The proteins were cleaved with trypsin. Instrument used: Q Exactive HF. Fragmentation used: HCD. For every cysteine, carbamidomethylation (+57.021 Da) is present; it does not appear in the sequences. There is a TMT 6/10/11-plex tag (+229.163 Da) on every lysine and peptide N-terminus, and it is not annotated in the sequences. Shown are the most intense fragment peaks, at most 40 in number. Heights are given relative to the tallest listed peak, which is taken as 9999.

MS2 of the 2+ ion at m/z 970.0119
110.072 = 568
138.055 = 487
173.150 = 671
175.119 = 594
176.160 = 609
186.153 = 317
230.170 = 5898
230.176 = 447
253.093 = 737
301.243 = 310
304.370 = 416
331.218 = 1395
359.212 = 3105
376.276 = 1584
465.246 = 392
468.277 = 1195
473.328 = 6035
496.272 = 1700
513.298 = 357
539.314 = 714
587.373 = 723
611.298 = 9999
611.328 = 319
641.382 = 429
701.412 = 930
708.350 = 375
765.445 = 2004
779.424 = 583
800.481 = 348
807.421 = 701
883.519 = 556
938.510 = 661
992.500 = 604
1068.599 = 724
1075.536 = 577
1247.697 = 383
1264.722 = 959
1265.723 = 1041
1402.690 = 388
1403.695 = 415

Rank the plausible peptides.
EHDPVGQM(+15.99)VNNPK - confident, 99%

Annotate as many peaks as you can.
b3	611.298
y2	473.328
tag ion	230.170
b1	359.212
b2	496.272
y1	376.276
a1	331.218
a2	468.277
y10-CH4SO+i	1265.723
y10-CH4SO	1264.722
y4	701.412
internal HD	253.093
y8-CH4SO	1068.599
y3	587.373
b5	807.421
b7	992.500
a5	779.424
b8-CH4SO	1075.536
H immonium	110.072
y6-CH4SO	883.519
b11-CH4SO+i	1403.695
b11-CH4SO	1402.690
b4	708.350
y5	800.481

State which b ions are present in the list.
b1, b2, b3, b4, b5 and b7.

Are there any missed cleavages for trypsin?
No site was missed.

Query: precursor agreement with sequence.
The expected m/z is 970.0090, making the error +3.0 ppm.

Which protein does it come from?
Exportin-2 (CSE1L, P55060), residues 913 to 925.